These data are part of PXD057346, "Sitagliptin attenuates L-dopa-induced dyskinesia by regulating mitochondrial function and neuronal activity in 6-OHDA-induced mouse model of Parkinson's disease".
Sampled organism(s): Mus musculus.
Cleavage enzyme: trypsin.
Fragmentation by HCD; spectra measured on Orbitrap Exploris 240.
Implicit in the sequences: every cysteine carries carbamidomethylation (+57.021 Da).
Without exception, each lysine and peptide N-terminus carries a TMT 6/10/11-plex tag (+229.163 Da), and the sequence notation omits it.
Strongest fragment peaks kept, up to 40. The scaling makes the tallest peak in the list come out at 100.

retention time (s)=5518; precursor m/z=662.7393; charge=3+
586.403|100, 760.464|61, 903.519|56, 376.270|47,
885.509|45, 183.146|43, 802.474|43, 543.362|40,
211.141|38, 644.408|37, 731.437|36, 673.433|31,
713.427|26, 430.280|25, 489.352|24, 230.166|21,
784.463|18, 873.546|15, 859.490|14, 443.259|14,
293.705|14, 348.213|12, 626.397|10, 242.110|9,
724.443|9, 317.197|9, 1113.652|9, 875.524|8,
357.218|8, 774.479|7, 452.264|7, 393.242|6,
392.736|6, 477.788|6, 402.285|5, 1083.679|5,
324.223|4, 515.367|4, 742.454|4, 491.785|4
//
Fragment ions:
ion	m/z
y1 +K	376.270
y2 +L	489.352
y3 +P	586.403
y3++	293.705
y4 +S	673.433
y5 +S	760.464
y6 +I	873.546
y8 +PL	1083.679
b1 +S	317.197
b2 +I	430.280
b3 +I	543.362
b4 +T	644.408
b5 +S	731.437
b6 +A	802.474
b7 +T	903.519
b9 +PL	1113.652
y5-H2O	742.454
b4-H2O	626.397
b5-H2O	713.427
b6-H2O	784.463
b7-H2O	885.509
a2	402.285
a3	515.367
a6	774.479
a7	875.524
int PL-CO	183.146
int PL	211.141
int PLI	324.223
cleaved tag	230.166
Rank 1: SIITSATPLISSPLK (99%)
Elemental formula: C85[13C]8H162N18[15N]2O26
Monoisotopic mass: 1985.2178 Da
Precursor error: -10.9 ppm
Share of listed intensity explained: 89%
Bond coverage: 13 of 14
Precursor neutral mass: 1985.196 Da